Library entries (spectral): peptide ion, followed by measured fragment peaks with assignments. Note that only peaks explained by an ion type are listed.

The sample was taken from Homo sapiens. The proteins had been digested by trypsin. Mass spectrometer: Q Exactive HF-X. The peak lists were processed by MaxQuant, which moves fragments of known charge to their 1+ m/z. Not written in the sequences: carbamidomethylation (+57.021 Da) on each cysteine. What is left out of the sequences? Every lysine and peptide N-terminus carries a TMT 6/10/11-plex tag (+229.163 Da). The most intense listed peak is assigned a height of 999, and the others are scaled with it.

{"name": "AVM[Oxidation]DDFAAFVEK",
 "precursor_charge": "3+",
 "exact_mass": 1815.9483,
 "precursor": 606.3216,
 "mzs": [120.0807, 191.1178, 219.1150, 230.1701, 376.2756, 400.2756, 487.3079, 505.3185, 547.3113, 604.3874, 662.3376, 713.3670, 751.4560, 777.3650, 822.4932, 924.4338, 931.4741, 995.4708, 1002.5087, 1066.5066],
 "intensities": [999, 56, 61, 339, 668, 154, 60, 568, 165, 318, 83, 194, 145, 657, 75, 173, 61, 71, 59, 91],
 "label": ["Imm-F", "internal FA-CO", "internal FA", "tag ion", "y1", "b2", "y2-H2O", "y2", "b3", "y3", "b4", "b5-CH4SO", "y4", "b5", "y5", "b6", "b7-CH4SO", "b7", "b8-CH4SO", "b8"]}
How sure: 99%

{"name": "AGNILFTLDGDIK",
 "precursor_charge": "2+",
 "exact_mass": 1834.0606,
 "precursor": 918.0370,
 "mzs": [120.0810, 230.1706, 273.2126, 301.2076, 358.2285, 376.2763, 444.2778, 472.2728, 489.3611, 557.3629, 585.3576, 661.4102, 698.4424, 776.4378, 845.5108, 889.5205, 946.5562, 990.5715, 1137.6382, 1174.6702, 1250.7238, 1346.7169, 1835.0748],
 "intensities": [98, 999, 64, 122, 55, 435, 64, 310, 488, 224, 289, 272, 295, 75, 161, 48, 84, 105, 123, 134, 93, 139, 594],
 "label": ["Imm-F", "tag ion", "a1", "b1", "b2", "y1", "a3", "b3", "y2", "a4", "b4", "y4", "b5", "y5", "b6", "y6", "b7", "y7", "y8", "b9", "y9", "b11", "p"]}
How sure: 99%